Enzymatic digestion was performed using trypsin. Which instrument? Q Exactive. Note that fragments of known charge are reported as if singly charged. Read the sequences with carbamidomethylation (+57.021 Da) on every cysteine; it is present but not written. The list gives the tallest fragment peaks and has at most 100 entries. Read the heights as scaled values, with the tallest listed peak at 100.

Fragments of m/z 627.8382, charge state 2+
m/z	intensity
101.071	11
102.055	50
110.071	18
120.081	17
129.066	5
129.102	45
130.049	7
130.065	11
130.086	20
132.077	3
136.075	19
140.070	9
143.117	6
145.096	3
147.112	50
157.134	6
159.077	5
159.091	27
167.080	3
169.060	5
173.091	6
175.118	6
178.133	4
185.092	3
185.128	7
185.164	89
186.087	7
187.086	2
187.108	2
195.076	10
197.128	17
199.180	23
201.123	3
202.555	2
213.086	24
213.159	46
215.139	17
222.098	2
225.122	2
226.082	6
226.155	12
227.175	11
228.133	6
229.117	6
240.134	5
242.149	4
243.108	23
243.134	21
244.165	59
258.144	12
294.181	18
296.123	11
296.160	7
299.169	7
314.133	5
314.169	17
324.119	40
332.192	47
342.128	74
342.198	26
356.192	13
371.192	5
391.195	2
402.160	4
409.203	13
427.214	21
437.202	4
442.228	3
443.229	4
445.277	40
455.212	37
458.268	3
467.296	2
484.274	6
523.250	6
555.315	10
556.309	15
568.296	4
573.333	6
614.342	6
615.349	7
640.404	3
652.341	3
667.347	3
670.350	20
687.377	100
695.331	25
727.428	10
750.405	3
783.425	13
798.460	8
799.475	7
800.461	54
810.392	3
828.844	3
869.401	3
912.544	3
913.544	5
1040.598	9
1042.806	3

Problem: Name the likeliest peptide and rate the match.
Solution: [Gln->pyro-Glu]-QTELLNQLGQK (confidence 99%)

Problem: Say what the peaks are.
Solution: y1 (147.112), y3 (332.192), y4 (445.277), y5 (573.333), y6 (687.377), y7 (800.461), y8 (913.544), b2 (213.086), b3 (342.128), b4 (455.212), b5 (568.296), b7 (810.392), y1-18 (129.102), y1-17 (130.086), y2-17 (258.144), y5-17 (556.309), y6-17 (670.350), b2-18 (195.076), b3-18 (324.119), b4-18 (437.202), a2 (185.092), a3 (314.133), a4 (427.214), int. QLG (299.169), int. LNQ (356.192), immonium Q (101.071), immonium E (102.055)

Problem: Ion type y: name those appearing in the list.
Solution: y1, y3, y4, y5, y6, y7 and y8.

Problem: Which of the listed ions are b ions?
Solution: b2, b3, b4, b5 and b7.

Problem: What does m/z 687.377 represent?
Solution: The ion y6 gives the peak at m/z 687.377; it corresponds to the last 6 residues (NQLGQK), charge 1+.

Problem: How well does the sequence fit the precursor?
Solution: The theoretical value, m/z 627.8381, yields a relative error of +0.2 ppm.